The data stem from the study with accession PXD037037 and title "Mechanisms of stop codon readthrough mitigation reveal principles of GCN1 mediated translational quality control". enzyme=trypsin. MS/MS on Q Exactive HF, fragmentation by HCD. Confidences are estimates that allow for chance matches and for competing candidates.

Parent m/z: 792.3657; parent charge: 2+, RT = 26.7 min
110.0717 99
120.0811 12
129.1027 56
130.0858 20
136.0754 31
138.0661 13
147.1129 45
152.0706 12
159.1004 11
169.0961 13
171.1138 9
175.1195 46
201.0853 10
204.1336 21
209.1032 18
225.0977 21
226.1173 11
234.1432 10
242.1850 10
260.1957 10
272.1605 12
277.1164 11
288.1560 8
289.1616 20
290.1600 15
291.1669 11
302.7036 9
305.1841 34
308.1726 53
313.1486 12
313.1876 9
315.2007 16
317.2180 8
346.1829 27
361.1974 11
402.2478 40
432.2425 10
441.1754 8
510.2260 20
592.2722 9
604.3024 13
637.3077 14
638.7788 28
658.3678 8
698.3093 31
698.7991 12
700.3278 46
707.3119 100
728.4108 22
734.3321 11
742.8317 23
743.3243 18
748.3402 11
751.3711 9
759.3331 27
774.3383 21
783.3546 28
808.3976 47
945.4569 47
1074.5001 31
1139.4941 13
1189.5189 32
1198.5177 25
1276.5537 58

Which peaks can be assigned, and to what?
Imm-H (110.0717), Imm-F (120.0811), b2 (171.1138), y1 (175.1195), internal AH (209.1032), internal HS (225.0977), b3-H2O (290.1600), b3 (308.1726), y3 (402.2478), b5 (510.2260), y5 (604.3024), y11^2 (638.7788), y12-H2O^2 (698.3093), y12-NH3^2 (698.7991), y12^2 (707.3119), y13^2 (742.8317), y6 (751.3711), p-H2O^2 (783.3546), y7 (808.3976), y8 (945.4569), y9 (1074.5001), y10 (1189.5189), y11 (1276.5537)

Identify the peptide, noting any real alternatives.
VAHSDEHGFSDQVR
Certainty: secure
Other candidates: nothing close

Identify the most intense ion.
m/z 707.3119 is y12^2: the last 12 residues (HSDEHGFSDQVR), charge 2+.

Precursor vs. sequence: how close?
The m/z calculates to 792.3635, so the error is +2.8 ppm.

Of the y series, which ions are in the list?
y1, y3, y5, y6, y7, y8, y9, y10, y11, y12 and y13.